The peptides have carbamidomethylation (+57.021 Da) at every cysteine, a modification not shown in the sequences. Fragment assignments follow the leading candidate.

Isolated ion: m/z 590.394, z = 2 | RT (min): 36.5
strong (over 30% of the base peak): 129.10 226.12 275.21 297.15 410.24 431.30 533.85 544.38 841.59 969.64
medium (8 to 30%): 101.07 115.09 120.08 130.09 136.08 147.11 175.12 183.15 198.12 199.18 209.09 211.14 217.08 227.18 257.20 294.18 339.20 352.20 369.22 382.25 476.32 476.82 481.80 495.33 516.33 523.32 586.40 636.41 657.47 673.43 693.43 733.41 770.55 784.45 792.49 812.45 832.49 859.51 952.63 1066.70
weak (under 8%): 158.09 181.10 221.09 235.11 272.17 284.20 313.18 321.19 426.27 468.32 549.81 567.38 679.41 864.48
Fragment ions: 147.11 = y1 | 275.21 = y2 | 431.30 = y4 | 544.38 = y5 | 657.47 = y6 | 770.55 = y7 | 841.59 = y8 | 969.64 = y9 | 1066.70 = y10 | 533.85 = y10^2 | 211.14 = b2 | 339.20 = b3 | 410.24 = b4 | 523.32 = b5 | 636.41 = b6 | 129.10 = y1-18 | 130.09 = y1-17 | 257.20 = y2-18 | 321.19 = b3-18 | 183.15 = a2 | 382.25 = a4 | 495.33 = a5 | 198.12 = internal PQ-28 | 199.18 = internal LI-28 | 226.12 = internal PQ | 227.18 = internal LI | 284.20 = internal IIG | 297.15 = internal PQA | 313.18 = internal QAL | 426.27 = internal QALI | 101.07 = imm Q
Possible peptides:
1. LPQALIIGVKK	confident, 99%
Mods: none
Calculated mass: 1178.7751 Da
Share of listed intensity explained: 70%
Order not fixed by the main ion series: G8-V9

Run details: Experimental condition: run type: standard. Acquired with HCD fragmentation. Sample: chemically synthesised peptides.